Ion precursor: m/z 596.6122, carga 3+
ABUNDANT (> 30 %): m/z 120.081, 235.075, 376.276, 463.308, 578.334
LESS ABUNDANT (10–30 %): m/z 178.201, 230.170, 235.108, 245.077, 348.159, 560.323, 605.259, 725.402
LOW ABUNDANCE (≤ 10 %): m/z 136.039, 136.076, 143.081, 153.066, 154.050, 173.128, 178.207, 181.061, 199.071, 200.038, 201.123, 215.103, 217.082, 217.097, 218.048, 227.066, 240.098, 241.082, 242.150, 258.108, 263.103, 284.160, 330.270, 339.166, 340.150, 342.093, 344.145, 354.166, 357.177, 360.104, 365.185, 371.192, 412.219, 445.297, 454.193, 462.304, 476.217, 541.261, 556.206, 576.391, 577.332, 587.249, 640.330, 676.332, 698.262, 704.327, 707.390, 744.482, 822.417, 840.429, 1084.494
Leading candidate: SM[Oxidation]IQEVDEDFDSK[TMT6plex] [99%]
Error: +0.8 ppm
Matched intensity: 85%
Cleavages seen: 10 of 12
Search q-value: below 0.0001
Protein match: EF-hand domain-containing protein D2 (Efhd2, Q9D8Y0)
Location: 135-147
Observed mass: 1786.815 Da
Order taken from the database: S1-M2, D7-E8
Fragment ions:
y1 376.276
y2 463.308
y3 578.334
y4 725.402
y5 840.429
y7 1084.494
b2 235.075
b3 348.159
b4 476.217
b5 605.259
b6 704.327
y2-H2O 445.297
y3-H2O 560.323
y4-H2O 707.390
y5-H2O 822.417
b3-CH4SO 284.160
b4-CH4SO 412.219
b5-CH4SO 541.261
b5-H2O 587.249
b6-CH4SO 640.330
a6 676.332
int(VD) 215.103
int(DE-CO) 217.082
int(DE-H2O) 227.066
int(DF-CO) 235.108
int(QE-H2O) 240.098
int(IQ) 242.150
int(DE) 245.077
int(QE) 258.108
int(DF) 263.103
int(QEV-H2O) 339.166
int(DED-H2O) 342.093
int(EVD) 344.145
int(QEV) 357.177
int(DED) 360.104
int(IQE) 371.192
immonium F 120.081
whole tag 230.170

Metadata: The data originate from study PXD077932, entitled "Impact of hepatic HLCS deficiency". Species sampled: Mus musculus. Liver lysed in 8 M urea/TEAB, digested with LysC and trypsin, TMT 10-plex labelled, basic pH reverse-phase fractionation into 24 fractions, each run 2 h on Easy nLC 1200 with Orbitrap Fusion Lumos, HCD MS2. Recorded for this sample: run type: fraction series; material: liver; genotype: Hlcs floxed; time: 24 h fasted; tmt mix: eGFP-injected control and iCre-injected Hlcs liver knockout; fraction: 22. Digestion enzyme: trypsin. Data were collected with HCD fragmentation on Orbitrap Fusion Lumos.